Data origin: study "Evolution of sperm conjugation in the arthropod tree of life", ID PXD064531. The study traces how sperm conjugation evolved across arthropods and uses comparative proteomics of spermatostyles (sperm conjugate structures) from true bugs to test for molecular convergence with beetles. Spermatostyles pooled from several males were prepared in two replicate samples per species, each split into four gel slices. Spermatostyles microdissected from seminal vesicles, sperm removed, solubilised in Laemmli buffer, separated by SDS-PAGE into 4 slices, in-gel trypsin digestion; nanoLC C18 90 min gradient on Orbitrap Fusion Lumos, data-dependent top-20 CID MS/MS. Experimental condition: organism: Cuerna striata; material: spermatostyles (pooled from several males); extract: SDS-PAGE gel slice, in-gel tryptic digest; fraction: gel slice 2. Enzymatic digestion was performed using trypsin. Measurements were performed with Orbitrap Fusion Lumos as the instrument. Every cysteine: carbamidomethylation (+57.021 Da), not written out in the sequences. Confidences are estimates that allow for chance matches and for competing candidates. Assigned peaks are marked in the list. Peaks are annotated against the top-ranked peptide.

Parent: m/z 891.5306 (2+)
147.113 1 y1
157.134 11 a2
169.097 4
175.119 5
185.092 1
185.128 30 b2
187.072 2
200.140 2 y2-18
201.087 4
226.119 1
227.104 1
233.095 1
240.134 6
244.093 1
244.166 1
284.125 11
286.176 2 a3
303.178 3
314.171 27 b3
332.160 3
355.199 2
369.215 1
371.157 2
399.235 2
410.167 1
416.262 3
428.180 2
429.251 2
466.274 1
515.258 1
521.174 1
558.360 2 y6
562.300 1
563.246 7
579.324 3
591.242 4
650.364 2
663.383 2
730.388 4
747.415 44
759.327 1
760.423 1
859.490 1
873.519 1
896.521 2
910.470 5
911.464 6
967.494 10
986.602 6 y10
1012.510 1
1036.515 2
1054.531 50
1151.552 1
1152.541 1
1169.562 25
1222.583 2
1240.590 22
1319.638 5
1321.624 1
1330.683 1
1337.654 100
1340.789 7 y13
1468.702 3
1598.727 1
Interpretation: ALEKPEKPFLAILGGAK
Conf.: strong
PTMs: none | Calculated monoisotopic mass: 1781.0451 Da | Precursor error: +0.9 ppm | Explained intensity: 19% | Bonds covered: 6 of 16 | Source protein: Phosphoglycerate kinase (g.25710, A0A1B6FQ82) | Location: 198-214 | Order not fixed by the main ion series: A1-L2, P5-K7, P8-A11, I12-A16
Probably mixed in: LAEMPADSGYPAYLGAR (2+, m/z 891.43): y1 175.119, y3 303.178, y4 416.262, y5 579.324, y6 650.364, y7 747.415, y9 967.494, y10 1054.531, y11 1169.562, y12 1240.590, y13 1337.654